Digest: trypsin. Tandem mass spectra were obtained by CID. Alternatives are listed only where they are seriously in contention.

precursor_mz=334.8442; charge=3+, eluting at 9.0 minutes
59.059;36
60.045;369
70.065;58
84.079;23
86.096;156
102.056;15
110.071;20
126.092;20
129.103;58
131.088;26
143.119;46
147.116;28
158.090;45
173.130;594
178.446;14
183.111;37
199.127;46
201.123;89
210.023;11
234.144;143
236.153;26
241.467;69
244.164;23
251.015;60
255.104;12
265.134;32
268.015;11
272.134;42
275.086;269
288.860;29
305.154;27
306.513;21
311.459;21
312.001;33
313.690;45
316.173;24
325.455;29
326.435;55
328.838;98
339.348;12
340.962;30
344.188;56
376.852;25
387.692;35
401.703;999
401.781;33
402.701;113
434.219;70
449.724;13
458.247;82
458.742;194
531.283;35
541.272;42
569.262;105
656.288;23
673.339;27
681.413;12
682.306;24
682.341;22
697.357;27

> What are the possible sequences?
SLDRPAESK
Confidence: 0.99

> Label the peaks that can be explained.
m/z 234.144: y2
m/z 434.219: y4
m/z 531.283: y5
m/z 344.188: y6²⁺
m/z 401.703: y7²⁺
m/z 458.247: y8²⁺
m/z 201.123: b2
m/z 129.103: y1-H2O
m/z 183.111: b2-H2O
m/z 60.045: a1
m/z 173.130: a2
m/z 328.838: precursor-H2O³⁺
m/z 272.134: internal-DR
m/z 70.065: imm P
m/z 86.096: imm L/I
m/z 102.056: imm E

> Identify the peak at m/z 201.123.
Peak at m/z 201.123, assigned b2: the first 2 residues (SL), charge 1+.